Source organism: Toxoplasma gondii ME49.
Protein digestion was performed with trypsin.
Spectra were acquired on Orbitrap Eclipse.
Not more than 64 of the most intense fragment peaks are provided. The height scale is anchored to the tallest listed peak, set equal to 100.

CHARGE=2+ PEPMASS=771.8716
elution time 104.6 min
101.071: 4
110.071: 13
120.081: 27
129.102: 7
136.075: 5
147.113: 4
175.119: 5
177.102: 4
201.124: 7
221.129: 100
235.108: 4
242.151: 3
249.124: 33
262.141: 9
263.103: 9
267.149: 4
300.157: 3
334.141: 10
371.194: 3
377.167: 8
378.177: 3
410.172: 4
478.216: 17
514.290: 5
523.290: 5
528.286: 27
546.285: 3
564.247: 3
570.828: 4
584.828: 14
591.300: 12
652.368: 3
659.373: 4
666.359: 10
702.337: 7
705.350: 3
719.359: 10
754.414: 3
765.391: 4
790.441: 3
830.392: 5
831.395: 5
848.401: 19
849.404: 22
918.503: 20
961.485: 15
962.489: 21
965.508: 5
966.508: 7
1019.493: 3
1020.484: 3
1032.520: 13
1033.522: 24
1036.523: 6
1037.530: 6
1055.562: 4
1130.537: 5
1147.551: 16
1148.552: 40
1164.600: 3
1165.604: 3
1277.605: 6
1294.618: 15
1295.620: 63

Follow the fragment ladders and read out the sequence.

The precursor m/z of 771.8716 at charge 2+ translates to a neutral mass of 1541.729 Da.

Reading the y ions from the C-terminus, with water plus a proton (19.018) as the start:
y1 147.113: +128.095 = K
y2 262.141: +115.028 = D
y3 377.167: +115.026 = D
y4 478.216: +101.049 = T
y5 591.300: +113.084 = L/I
y6 719.359: +128.059 = Q
y7 848.401: +129.042 = E
y8 961.485: +113.084 = L/I
y9 1032.520: +71.035 = A
y10 1147.551: +115.031 = D
y11 1294.618: +147.067 = F
Gap between the last y ion and the whole peptide (MH+): 248.12 = a mass that would fit F + T

Result: <248.12>FDALEQLTDDK, incomplete where a mass is shown. Any L could be I.

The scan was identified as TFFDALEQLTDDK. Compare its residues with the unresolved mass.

248.12 Da is TF, whose residues add up to 248.116.
The whole peptide comes to 1541.725 Da, against 1541.729 measured.

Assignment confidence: 0.99
Assignments:
221.13	a2
249.12	b2
120.08	immonium F
848.40	y7
478.22	y4
1147.55	y10
1294.62	y11
961.49	y8
1032.52	y9
591.30	y5
334.14	internal-FDA
719.36	y6
262.14	y2
263.10	internal-FD
377.17	y3
702.34	y6-NH3
129.10	y1-H2O
831.40	y7-H2O+i
830.39	y7-H2O
101.07	immonium Q
235.11	internal-FD-CO
147.11	y1
410.17	internal-FFD
564.25	b5-H2O
300.16	internal-DAL
371.19	internal-LEQ
242.15	internal-QL